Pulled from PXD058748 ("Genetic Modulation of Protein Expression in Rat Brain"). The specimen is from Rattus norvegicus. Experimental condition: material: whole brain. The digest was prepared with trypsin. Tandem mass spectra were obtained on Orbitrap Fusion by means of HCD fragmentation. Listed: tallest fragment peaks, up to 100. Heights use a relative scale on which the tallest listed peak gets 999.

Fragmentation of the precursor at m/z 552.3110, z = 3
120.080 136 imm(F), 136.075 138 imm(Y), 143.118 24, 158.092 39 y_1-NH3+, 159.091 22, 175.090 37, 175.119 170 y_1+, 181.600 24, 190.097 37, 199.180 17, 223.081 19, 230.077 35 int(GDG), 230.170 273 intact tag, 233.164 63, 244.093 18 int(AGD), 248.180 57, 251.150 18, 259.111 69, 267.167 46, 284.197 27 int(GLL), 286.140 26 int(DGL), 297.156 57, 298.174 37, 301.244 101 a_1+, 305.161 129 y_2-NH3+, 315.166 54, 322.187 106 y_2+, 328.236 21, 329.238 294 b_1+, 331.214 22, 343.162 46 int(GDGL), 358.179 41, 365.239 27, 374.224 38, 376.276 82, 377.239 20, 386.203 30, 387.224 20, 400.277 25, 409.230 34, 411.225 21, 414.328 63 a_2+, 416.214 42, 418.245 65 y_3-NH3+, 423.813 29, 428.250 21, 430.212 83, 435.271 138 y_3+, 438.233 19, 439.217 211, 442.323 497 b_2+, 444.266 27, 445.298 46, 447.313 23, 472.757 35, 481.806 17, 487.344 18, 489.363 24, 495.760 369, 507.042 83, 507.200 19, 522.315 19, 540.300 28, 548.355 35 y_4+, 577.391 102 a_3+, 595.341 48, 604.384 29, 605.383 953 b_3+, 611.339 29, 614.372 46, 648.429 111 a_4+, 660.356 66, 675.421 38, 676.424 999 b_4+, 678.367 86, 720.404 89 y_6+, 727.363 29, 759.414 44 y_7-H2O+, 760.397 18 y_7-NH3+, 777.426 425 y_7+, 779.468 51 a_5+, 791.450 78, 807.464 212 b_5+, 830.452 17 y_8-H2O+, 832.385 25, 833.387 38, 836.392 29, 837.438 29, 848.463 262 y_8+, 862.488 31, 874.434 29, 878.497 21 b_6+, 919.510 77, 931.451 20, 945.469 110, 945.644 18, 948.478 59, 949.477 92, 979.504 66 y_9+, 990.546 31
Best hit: [TMT6plex]-VIYAMAGDGLLFR - 99%
PTMs: a TMT 6/10/11-plex tag on the N-terminus
Calculated mass: 1653.9115 Da
Error: -0.2 ppm
Intensity explained: 65%
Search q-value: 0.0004
Protein: Solute carrier family 7, member 14 (Slc7a14, D3ZSU3)
Location: 360-372
Taxon: Rattus norvegicus
Observed mass: 1653.911 Da
Residues the ladder does not order: D8-G9